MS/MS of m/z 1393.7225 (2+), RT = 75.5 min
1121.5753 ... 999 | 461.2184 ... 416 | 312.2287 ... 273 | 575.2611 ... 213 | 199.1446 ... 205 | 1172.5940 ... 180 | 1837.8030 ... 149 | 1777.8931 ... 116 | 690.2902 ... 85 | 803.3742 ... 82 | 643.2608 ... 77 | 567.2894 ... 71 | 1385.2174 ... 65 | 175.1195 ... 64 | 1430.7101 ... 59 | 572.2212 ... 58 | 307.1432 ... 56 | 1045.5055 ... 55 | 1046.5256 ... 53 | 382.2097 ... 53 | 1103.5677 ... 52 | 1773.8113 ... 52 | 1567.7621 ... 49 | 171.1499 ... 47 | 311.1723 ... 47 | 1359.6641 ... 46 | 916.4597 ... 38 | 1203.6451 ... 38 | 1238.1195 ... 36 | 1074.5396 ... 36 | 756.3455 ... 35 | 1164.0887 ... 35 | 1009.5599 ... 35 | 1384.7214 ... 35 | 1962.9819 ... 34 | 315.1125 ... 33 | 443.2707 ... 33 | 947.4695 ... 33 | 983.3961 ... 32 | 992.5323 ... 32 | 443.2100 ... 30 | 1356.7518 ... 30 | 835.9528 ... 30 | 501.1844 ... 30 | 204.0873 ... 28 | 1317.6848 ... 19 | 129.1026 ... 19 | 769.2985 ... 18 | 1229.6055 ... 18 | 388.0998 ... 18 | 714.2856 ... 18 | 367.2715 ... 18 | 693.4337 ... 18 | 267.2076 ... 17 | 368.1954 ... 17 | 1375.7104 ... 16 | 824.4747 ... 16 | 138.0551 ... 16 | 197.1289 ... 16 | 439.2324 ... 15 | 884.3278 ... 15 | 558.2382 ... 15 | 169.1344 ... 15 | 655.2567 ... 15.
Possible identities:
* VVLMPVNAGQPLHASNIELLDNPGC[+57.0215]K | 0.99
Modifications: carbamidomethylation on C25
Calculated mass: 2785.4255 Da
Explained intensity: 59%
Backbone bonds with an ion: 16 of 25
From protein: Inositol 1,4,5-trisphosphate-gated calcium channel ITPR2 (ITPR2, Q14571)
Location: 182-207
Assignments:
129.1026	y1-H2O+
169.1344	int PV-CO
171.1499	a2+
197.1289	int PV
199.1446	b2+
307.1432	y2+
311.1723	int PVN
312.2287	b3+
315.1125	int PGC[+57.0215]
382.2097	int PVNA
439.2324	int PVNAG
443.2100	y4-H2O+
443.2707	b4+
461.2184	y4+
558.2382	y5-NH3+
567.2894	int PVNAGQ
575.2611	y5+
690.2902	y6+
803.3742	y7+
824.4747	b8+
916.4597	y8+
992.5323	b19++
1009.5599	b10+
1045.5055	y9+
1074.5396	y20++
1164.0887	y22-NH3++
1172.5940	y22++
1203.6451	b23-NH3++
1229.6055	y23-NH3++
1238.1195	y23++
1356.7518	b13+
1359.6641	y12+
1384.7214	prec-H2O++
1385.2174	prec-NH3++
1430.7101	y13+
1567.7621	y14+
1777.8931	y16+
1962.9819	y18+

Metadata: The sample material stems from Homo sapiens. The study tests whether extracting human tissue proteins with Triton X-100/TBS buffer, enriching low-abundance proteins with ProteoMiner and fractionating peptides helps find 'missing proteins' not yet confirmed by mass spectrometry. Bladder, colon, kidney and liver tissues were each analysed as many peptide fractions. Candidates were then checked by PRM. Recorded for this sample: material: kidney tissue; method: LC-MS/MS, Q Exactive HF. Cleaved with trypsin. MS/MS fragmentation: HCD.